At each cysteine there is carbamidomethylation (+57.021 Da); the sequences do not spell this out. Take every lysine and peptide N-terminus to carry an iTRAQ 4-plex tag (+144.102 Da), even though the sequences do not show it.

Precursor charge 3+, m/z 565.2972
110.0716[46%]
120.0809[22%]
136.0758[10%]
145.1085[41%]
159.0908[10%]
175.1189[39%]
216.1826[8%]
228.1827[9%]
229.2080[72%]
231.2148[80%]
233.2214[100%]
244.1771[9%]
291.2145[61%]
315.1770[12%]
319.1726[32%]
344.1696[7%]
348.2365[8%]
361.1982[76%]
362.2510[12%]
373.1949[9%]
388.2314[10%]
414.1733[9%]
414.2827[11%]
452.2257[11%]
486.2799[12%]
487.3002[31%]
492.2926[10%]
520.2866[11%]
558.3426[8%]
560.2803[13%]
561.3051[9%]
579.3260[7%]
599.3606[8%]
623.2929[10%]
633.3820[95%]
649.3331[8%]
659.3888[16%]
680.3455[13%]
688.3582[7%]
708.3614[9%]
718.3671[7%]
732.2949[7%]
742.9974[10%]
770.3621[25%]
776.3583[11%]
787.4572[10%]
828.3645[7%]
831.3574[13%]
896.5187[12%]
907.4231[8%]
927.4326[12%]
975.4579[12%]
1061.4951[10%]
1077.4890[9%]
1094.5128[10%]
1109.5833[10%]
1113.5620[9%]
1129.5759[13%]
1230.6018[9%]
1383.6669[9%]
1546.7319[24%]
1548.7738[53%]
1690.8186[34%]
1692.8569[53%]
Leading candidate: KTDPGHFFDWR
Conf.: 0.99
Molecular formula: C74[13C]6H112N20[15N]2O19
Mass error: +4.8 ppm
Intensity explained: 30%
Protein match: 1,6-anhydro-N-acetylmuramyl-L-alanine amidase AmpD (ampD, A0A1D3HQS7)
Protein positions: 166-176
Protein's organism: Neisseria gonorrhoeae
Measured neutral mass: 1692.870 Da
Order not shown by the fragments: K1-D3, P4-G5, F8-D9
Fragment annotation: {"Imm-H": 110.0716, "Imm-F": 120.0809, "tag ion": 145.1085, "Imm-W": 159.0908, "y1+": 175.1189, "y2-NH3+": 344.1696, "y2+": 361.1982, "y4+": 623.2929, "b3+": 633.3820, "y5+": 770.3621, "b5+": 787.4572, "y6+": 907.4231, "y8+": 1061.4951}

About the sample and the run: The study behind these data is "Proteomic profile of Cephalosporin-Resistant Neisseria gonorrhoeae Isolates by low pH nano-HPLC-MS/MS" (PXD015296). The sample is from Neisseria gonorrhoeae. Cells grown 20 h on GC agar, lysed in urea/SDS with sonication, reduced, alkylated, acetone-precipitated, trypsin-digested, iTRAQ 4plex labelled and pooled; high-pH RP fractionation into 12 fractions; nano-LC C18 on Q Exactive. Conditions of this sample: material: cells; medium: GC agar; time: 20 h growth; extract: whole-cell lysate, tryptic peptides; itraq channels: reference strain ATCC 49226 (114) and three cephalosporin-resistant clinical isolates (115, 116, 117). The proteins had been digested by trypsin. Spectra from Q Exactive.